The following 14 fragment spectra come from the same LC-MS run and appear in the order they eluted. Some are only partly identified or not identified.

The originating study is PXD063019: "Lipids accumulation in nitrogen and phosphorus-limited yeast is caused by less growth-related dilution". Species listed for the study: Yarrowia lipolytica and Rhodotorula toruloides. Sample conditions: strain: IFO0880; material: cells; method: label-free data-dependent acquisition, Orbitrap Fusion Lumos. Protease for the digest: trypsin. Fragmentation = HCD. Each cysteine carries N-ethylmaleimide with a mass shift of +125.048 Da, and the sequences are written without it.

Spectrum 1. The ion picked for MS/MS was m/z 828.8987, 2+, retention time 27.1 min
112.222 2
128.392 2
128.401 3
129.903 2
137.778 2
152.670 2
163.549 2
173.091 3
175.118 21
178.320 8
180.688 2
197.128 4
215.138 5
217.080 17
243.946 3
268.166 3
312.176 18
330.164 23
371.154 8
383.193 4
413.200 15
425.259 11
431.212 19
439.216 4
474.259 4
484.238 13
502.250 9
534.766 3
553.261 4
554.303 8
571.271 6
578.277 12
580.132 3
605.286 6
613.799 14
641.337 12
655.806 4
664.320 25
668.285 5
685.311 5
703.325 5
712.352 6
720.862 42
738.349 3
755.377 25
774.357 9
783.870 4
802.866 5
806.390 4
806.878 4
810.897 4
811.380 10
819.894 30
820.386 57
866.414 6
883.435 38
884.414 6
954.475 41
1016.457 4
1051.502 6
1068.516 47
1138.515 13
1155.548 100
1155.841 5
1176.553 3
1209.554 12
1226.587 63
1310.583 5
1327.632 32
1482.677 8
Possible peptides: {"TDLTASNAQNSELHR": "99%"}
Share of listed intensity explained: 88%
Peak identities:
  173.091 int(TA)
  175.118 y1+
  197.128 int(LT-H2O)
  215.138 int(LT)
  217.080 b2+
  312.176 y2+
  330.164 b3+
  413.200 b4-H2O+
  425.259 y3+
  431.212 b4+
  484.238 b5-H2O+
  502.250 b5+
  534.766 y9++
  554.303 y4+
  571.271 b6-H2O+
  578.277 y10++
  605.286 y11-NH3++
  613.799 y11++
  641.337 y5+
  655.806 y12-NH3++
  664.320 y12++
  685.311 b7-H2O+
  703.325 b7+
  712.352 y13-NH3++
  720.862 y13++
  738.349 y6-NH3+
  755.377 y6+
  774.357 b8+
  819.894 precursor-H2O++
  820.386 precursor-NH3++
  866.414 y7-NH3+
  883.435 y7+
  884.414 b9-H2O+
  954.475 y8+
  1016.457 b10+
  1051.502 y9-NH3+
  1068.516 y9+
  1138.515 y10-NH3+
  1155.548 y10+
  1209.554 y11-NH3+
  1226.587 y11+
  1327.632 y12+
  1482.677 b14+

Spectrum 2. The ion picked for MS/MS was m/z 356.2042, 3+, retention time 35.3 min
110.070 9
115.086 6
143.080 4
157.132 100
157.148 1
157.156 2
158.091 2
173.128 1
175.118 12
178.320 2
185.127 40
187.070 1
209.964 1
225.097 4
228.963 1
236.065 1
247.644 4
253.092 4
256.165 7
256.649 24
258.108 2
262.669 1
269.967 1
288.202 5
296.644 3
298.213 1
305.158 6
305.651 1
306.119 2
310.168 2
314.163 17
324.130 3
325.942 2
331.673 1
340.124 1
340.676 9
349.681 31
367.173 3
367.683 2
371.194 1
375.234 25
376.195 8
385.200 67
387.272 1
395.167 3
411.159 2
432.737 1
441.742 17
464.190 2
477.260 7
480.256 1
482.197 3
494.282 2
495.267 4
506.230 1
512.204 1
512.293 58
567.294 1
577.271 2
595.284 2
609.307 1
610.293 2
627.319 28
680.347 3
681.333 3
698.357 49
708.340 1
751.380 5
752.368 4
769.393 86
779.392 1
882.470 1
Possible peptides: {"LAIAADHSLR": "99%"}
Share of listed intensity explained: 94%
Peak identities:
  110.070 imm(H)
  115.086 int(AA-CO)
  143.080 int(AA)
  157.132 a2+
  158.091 y1-NH3+
  175.118 y1+
  185.127 b2+
  187.070 int(AD)
  225.097 int(HS)
  247.644 y4-H2O++
  253.092 int(DH)
  256.165 int(AIA)
  256.649 y4++
  258.108 int(AAD)
  288.202 y2+
  298.213 b3+
  305.158 y5-H2O++
  305.651 y5-NH3++
  314.163 y5++
  324.130 int(ADH)
  340.124 int(DHS)
  340.676 y6-H2O++
  349.681 y6++
  371.194 int(IAAD)
  375.234 y3+
  376.195 y7-H2O++
  385.200 y7++
  395.167 int(AADH)
  411.159 int(ADHS)
  432.737 y8-H2O++
  441.742 y8++
  477.260 y9++
  494.282 y4-H2O+
  495.267 y4-NH3+
  512.293 y4+
  609.307 y5-H2O+
  610.293 y5-NH3+
  627.319 y5+
  680.347 y6-H2O+
  681.333 y6-NH3+
  698.357 y6+
  751.380 y7-H2O+
  752.368 y7-NH3+
  769.393 y7+
  882.470 y8+

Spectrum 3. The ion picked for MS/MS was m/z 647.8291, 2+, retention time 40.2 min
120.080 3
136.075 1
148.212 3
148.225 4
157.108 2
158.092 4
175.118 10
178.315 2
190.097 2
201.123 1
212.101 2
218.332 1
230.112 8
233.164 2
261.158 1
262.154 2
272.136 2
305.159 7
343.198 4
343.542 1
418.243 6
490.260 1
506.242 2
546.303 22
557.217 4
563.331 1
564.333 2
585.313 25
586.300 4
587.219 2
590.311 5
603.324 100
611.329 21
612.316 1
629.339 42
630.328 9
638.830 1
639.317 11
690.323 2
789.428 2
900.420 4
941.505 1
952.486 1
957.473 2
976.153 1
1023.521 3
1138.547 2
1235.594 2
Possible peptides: {"RDAYPSPLGYR": "90%"}
Share of listed intensity explained: 13%
Peak identities:
  136.075 imm(Y)
  157.108 y1-H2O+
  158.092 y1-NH3+
  175.118 y1+
  272.136 b2+
  506.242 b4+
  638.830 precursor-H2O++
  639.317 precursor-NH3++
  690.323 b6+
  789.428 y7+
  952.486 y8+
  957.473 b9+
  1023.521 y9+
  1138.547 y10+

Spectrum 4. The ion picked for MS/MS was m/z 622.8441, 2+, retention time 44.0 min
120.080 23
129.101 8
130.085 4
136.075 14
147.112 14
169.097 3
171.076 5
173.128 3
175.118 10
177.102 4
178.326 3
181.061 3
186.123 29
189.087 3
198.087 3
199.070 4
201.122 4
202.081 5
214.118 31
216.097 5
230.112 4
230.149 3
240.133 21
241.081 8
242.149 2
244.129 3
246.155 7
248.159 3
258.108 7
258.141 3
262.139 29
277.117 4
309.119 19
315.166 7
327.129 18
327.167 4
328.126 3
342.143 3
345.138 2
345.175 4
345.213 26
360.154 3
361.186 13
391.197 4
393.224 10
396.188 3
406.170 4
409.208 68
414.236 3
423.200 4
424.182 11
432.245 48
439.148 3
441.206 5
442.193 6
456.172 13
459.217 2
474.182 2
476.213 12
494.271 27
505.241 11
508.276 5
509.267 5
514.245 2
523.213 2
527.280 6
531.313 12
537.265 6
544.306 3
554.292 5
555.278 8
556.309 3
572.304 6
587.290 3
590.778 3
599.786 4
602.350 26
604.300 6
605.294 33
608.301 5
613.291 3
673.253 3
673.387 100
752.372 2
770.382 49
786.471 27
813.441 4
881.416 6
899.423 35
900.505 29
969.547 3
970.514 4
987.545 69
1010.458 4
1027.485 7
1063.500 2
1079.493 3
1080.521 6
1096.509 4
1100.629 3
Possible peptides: {"GSISNIAAVSPTK": "99%"}
Share of listed intensity explained: 45%
Peak identities:
  129.101 y1-H2O+
  130.085 y1-NH3+
  147.112 y1+
  173.128 int(SI-CO)
  201.122 int(SI)
  202.081 int(SN)
  230.149 a3+
  240.133 b3-H2O+
  242.149 int(AAV)
  248.159 y2+
  258.141 b3+
  315.166 int(ISN)
  327.167 b4-H2O+
  345.175 b4+
  345.213 y3+
  414.236 y4-H2O+
  432.245 y4+
  441.206 b5-H2O+
  442.193 b5-NH3+
  459.217 b5+
  494.271 y10++
  531.313 y5+
  544.306 a6+
  554.292 b6-H2O+
  555.278 b6-NH3+
  572.304 b6+
  602.350 y6+
  673.387 y7+
  786.471 y8+
  813.441 b9+
  900.505 y9+
  969.547 y10-H2O+
  970.514 y10-NH3+
  987.545 y10+
  1100.629 y11+

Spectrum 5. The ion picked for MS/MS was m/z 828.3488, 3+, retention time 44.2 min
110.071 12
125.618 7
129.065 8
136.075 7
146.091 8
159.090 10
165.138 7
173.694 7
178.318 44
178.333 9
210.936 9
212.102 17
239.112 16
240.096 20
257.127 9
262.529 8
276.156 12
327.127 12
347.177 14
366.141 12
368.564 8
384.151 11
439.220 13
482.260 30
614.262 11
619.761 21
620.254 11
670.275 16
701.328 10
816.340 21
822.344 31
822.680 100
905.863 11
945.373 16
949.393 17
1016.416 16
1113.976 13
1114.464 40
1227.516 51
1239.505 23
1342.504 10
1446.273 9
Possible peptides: {"QQSGWSTHTQDPNAEDFDYEK": "90%"}
Share of listed intensity explained: 61%
Peak identities:
  110.071 imm(H)
  136.075 imm(Y)
  159.090 imm(W)
  212.102 int(PN)
  239.112 b2-H2O+
  240.096 b2-NH3+
  257.127 b2+
  276.156 y2+
  327.127 b3-NH3+
  384.151 b4-NH3+
  439.220 y3+
  614.262 y10++
  619.761 b11-H2O++
  620.254 b11-NH3++
  816.340 y6+
  822.344 precursor-H2O+++
  822.680 precursor-NH3+++
  945.373 y7+
  1016.416 y8+
  1113.976 y19++
  1227.516 y10+
  1239.505 b11-NH3+

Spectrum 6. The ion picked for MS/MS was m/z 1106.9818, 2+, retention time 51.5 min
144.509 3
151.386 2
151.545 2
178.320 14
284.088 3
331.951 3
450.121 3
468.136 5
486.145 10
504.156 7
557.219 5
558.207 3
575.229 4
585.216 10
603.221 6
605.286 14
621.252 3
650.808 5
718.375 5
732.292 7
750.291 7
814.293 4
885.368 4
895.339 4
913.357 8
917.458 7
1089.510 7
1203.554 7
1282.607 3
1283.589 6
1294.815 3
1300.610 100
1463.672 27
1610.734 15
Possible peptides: {"EDGSDVFYPNGDAQISQENK": "90%"}
Share of listed intensity explained: 81%
Peak identities:
  284.088 b3-H2O+
  486.145 b5-H2O+
  504.156 b5+
  575.229 a6+
  585.216 b6-H2O+
  603.221 b6+
  605.286 y5+
  650.808 y12++
  718.375 y6+
  750.291 b7+
  895.339 b8-H2O+
  913.357 b8+
  917.458 y8+
  1089.510 y10+
  1203.554 y11+
  1282.607 y12-H2O+
  1283.589 y12-NH3+
  1300.610 y12+
  1463.672 y13+
  1610.734 y14+

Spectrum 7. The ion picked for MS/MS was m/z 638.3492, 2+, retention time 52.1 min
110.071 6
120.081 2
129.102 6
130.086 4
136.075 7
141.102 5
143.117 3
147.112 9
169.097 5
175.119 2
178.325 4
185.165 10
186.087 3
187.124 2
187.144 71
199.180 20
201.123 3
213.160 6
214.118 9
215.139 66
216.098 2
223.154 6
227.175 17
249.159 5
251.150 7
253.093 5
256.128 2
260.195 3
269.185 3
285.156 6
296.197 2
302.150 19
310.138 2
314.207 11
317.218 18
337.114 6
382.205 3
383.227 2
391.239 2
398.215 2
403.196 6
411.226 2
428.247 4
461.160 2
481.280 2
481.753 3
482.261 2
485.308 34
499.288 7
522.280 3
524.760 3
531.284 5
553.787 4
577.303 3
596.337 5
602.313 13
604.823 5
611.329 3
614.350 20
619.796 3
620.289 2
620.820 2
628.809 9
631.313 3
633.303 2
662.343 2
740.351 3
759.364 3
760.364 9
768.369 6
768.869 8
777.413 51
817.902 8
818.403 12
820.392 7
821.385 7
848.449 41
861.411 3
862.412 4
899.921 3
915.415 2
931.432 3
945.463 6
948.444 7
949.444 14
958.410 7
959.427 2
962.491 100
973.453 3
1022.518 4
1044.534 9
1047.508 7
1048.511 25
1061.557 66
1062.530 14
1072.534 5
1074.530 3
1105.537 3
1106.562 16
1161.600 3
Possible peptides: {"TLVNAYEPAGLK": "99%"}
Share of listed intensity explained: 62%
Peak identities:
  129.102 y1-H2O+
  130.086 y1-NH3+
  136.075 imm(Y)
  141.102 int(PA-CO)
  147.112 y1+
  169.097 int(PA)
  185.165 int(LV-CO)
  186.087 int(NA)
  187.144 a2+
  213.160 int(LV)
  214.118 int(VN)
  215.139 b2+
  260.195 y2+
  285.156 int(VNA)
  296.197 b3-H2O+
  314.207 b3+
  317.218 y3+
  411.226 b4-NH3+
  428.247 b4+
  481.280 b5-H2O+
  481.753 y9++
  482.261 b5-NH3+
  485.308 y5+
  499.288 b5+
  522.280 y10-H2O++
  531.284 y10++
  596.337 y6-H2O+
  614.350 y6+
  662.343 b6+
  777.413 y7+
  848.449 y8+
  945.463 y9-NH3+
  962.491 y9+
  1044.534 y10-NH3+
  1061.557 y10+

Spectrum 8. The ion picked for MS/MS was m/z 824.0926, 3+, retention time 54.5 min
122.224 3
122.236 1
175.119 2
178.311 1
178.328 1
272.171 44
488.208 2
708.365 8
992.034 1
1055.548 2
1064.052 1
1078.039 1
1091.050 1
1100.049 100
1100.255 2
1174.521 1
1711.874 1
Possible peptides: {"SREDLGRPIYLDAQATTPVDPR": "60%"}
Peak identities:
  175.119 y1+
  272.171 y2+
  488.208 b4+
  708.365 b12++
  992.034 y18++
  1055.548 y10+
  1091.050 b20-H2O++
  1100.049 b20++

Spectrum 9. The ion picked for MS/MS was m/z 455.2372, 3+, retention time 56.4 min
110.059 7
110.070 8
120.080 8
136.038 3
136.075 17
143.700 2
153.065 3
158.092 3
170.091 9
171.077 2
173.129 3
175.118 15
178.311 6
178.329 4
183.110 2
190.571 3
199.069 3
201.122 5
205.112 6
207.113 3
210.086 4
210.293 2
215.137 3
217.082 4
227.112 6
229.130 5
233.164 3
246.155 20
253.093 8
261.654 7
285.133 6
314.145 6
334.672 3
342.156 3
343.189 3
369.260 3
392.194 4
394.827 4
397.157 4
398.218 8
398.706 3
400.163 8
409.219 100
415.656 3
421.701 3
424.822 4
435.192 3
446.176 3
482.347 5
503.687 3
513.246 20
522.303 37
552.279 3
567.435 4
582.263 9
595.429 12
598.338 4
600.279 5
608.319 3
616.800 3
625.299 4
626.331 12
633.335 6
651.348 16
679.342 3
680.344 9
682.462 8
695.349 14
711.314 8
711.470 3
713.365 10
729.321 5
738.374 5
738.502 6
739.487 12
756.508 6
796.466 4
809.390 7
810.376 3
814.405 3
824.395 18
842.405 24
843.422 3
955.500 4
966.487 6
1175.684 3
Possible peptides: {"IFHDLSEIYAR": "99%"}
Share of listed intensity explained: 66%
Peak identities:
  110.070 imm(H)
  120.080 imm(F)
  136.075 imm(Y)
  158.092 y1-NH3+
  173.129 int(LS-CO)
  175.118 y1+
  199.069 int(SE-H2O)
  201.122 int(LS)
  205.112 y3++
  217.082 int(SE)
  229.130 y2-NH3+
  233.164 a2+
  246.155 y2+
  253.093 int(HD)
  261.654 y4++
  285.133 int(FH)
  392.194 y3-NH3+
  398.218 b3+
  400.163 int(FHD)
  409.219 y3+
  421.701 b7++
  513.246 b4+
  522.303 y4+
  552.279 y9++
  598.338 a5+
  608.319 b5-H2O+
  616.800 y10-H2O++
  626.331 b5+
  633.335 y5-H2O+
  651.348 y5+
  695.349 b6-H2O+
  713.365 b6+
  738.374 y6+
  814.405 a7+
  824.395 b7-H2O+
  842.405 b7+
  955.500 b8+
  966.487 y8+

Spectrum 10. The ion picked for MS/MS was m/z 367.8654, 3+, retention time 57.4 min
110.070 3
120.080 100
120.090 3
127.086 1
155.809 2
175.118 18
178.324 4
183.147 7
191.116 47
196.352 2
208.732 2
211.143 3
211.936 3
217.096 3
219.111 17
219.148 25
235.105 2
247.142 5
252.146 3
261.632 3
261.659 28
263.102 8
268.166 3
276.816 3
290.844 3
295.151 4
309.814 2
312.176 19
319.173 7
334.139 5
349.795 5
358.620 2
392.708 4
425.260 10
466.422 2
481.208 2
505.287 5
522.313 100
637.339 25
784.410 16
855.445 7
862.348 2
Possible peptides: {"VFAFDPIHR": "99%"}
Share of listed intensity explained: 91%
Peak identities:
  110.070 imm(H)
  120.080 imm(F)
  175.118 y1+
  183.147 int(PI-CO)
  191.116 int(FA-CO)
  211.143 int(PI)
  219.111 int(FA)
  219.148 a2+
  235.105 int(FD-CO)
  247.142 b2+
  261.659 y4++
  263.102 int(FD)
  295.151 y2-NH3+
  312.176 y2+
  319.173 y5++
  334.139 int(AFD)
  392.708 y6++
  425.260 y3+
  481.208 int(FAFD)
  505.287 y4-NH3+
  522.313 y4+
  637.339 y5+
  784.410 y6+
  855.445 y7+

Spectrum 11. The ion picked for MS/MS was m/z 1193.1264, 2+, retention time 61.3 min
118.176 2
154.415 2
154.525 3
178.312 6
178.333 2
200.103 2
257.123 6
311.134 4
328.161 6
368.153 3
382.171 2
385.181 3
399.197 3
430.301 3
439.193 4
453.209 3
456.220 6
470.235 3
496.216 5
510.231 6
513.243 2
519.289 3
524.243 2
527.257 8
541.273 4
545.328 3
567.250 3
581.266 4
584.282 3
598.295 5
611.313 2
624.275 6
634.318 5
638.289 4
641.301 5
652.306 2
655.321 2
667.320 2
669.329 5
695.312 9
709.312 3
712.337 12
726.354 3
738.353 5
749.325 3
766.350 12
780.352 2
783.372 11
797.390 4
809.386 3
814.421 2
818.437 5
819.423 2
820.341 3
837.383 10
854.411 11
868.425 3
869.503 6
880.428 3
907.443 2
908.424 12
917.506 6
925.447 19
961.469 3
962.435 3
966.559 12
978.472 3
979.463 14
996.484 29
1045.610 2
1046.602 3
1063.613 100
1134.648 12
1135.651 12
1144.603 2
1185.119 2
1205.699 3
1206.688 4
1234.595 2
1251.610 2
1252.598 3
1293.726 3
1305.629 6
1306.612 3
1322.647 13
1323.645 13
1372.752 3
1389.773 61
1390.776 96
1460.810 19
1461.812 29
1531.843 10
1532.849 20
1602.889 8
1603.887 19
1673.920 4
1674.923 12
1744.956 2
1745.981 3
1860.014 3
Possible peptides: {"AQQQANAAAAAPSAAPPPNIDAIVK": "99%"}
Share of listed intensity explained: 74%
Peak identities:
  200.103 b2+
  257.123 int(QQ)
  311.134 b3-NH3+
  328.161 b3+
  385.181 int(QQQ)
  430.301 y4+
  439.193 b4-NH3+
  456.220 b4+
  510.231 b5-NH3+
  519.289 int(PPPNI)
  527.257 b5+
  545.328 y5+
  624.275 b6-NH3+
  634.318 int(PPPNID)
  641.301 b6+
  695.312 b7-NH3+
  712.337 b7+
  766.350 b8-NH3+
  783.372 b8+
  837.383 b9-NH3+
  854.411 b9+
  869.503 y8+
  907.443 b10-H2O+
  908.424 b10-NH3+
  925.447 b10+
  966.559 y9+
  978.472 b11-H2O+
  979.463 b11-NH3+
  996.484 b11+
  1045.610 y10-H2O+
  1063.613 y10+
  1134.648 y11+
  1135.651 y11+ isotope
  1251.610 b14+
  1322.647 b15+
  1323.645 b15+ isotope
  1372.752 y14-NH3+
  1389.773 y14+
  1390.776 y14+ isotope
  1460.810 y15+
  1461.812 y15+ isotope
  1531.843 y16+
  1602.889 y17+
  1673.920 y18+
  1744.956 y19+

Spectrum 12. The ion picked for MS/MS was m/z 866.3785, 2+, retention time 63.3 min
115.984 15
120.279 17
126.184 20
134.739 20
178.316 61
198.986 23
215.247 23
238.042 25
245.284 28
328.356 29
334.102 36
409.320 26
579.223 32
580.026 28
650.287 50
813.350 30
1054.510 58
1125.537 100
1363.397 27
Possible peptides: {"SMDSWALQYTADESK": "90%"}
Share of listed intensity explained: 42%
Peak identities:
  334.102 b3+
  650.287 y6+
  813.350 y7+
  1054.510 y9+
  1125.537 y10+

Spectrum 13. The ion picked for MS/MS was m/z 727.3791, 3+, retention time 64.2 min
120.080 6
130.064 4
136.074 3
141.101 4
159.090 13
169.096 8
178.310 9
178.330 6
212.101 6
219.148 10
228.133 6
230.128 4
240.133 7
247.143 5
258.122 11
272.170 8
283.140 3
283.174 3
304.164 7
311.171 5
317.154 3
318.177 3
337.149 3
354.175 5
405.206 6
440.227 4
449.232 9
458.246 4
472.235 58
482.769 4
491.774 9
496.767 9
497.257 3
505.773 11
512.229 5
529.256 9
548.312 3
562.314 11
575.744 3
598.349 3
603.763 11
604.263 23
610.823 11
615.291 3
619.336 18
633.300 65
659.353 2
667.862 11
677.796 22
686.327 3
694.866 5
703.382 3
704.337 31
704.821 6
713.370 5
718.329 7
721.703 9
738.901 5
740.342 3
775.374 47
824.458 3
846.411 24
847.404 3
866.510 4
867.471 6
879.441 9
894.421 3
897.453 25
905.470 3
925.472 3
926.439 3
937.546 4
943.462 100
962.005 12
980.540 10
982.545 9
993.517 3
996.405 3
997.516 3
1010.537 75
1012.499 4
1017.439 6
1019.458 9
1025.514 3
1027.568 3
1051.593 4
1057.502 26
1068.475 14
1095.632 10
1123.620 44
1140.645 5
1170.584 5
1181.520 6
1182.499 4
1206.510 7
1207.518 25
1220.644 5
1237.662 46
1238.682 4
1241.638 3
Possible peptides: {"WAIARDPSIINPAAAPMSNGK": "99%"}
Share of listed intensity explained: 73%
Peak identities:
  141.101 int(PA-CO)
  159.090 imm(W)
  169.096 int(PA)
  212.101 int(NP)
  228.133 int(IN)
  230.128 a2+
  240.133 int(PAA)
  258.122 b2+
  283.140 int(NPA)
  311.171 int(PAAA)
  317.154 y6++
  318.177 y3+
  354.175 int(NPAA)
  405.206 y4+
  440.227 b8-H2O++
  449.232 b8++
  472.235 y10++
  496.767 b9-H2O++
  497.257 b9-NH3++
  505.773 b9++
  529.256 y11++
  562.314 b10++
  598.349 b5+
  610.823 b11-NH3++
  615.291 y6-H2O+
  619.336 b11++
  633.300 y6+
  659.353 b12-NH3++
  667.862 b12++
  686.327 y7-H2O+
  694.866 b13-NH3++
  703.382 b13++
  704.337 y7+
  713.370 b6+
  721.703 precursor-NH3+++
  738.901 b14++
  775.374 y8+
  846.411 y9+
  879.441 b8-H2O+
  897.453 b8+
  905.470 y18++
  926.439 y10-NH3+
  943.462 y10+
  962.005 y19++
  982.545 a9+
  993.517 b9-NH3+
  997.516 y20++
  1010.537 b9+
  1057.502 y11+
  1095.632 a10+
  1123.620 b10+
  1170.584 y12+
  1220.644 b11-NH3+
  1237.662 b11+

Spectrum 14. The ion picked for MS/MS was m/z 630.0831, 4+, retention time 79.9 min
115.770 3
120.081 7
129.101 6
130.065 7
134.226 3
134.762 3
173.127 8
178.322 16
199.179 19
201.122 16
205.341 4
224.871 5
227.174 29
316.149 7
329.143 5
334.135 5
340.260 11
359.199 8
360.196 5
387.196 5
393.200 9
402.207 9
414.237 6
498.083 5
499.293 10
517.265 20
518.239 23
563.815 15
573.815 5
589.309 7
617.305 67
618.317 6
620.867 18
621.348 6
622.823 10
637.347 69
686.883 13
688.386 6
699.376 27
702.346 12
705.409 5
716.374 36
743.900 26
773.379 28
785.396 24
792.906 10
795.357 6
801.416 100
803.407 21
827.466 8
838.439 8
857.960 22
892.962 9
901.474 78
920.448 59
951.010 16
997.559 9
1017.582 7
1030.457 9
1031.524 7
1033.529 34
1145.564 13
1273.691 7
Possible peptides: {"RETMVVSIDNVFEGIKPENIAR": "99%"}
Share of listed intensity explained: 66%
Peak identities:
  120.081 imm(F)
  173.127 int(SI-CO)
  201.122 int(SI)
  316.149 int(SID)
  329.143 int(DNV)
  359.199 a3+
  387.196 b3+
  393.200 b7-H2O++
  402.207 b7++
  414.237 y7++
  499.293 y9++
  518.239 b4+
  563.815 y10++
  589.309 a5+
  617.305 b5+
  622.823 b11++
  637.347 y11++
  686.883 y12++
  699.376 y6+
  716.374 b6+
  743.900 y13++
  785.396 b7-H2O+
  792.906 y14-NH3++
  801.416 y14++
  803.407 b7+
  827.466 y7+
  857.960 y15++
  892.962 y16-NH3++
  901.474 y16++
  951.010 y17++
  1031.524 b9+
  1145.564 b10+
  1273.691 y11+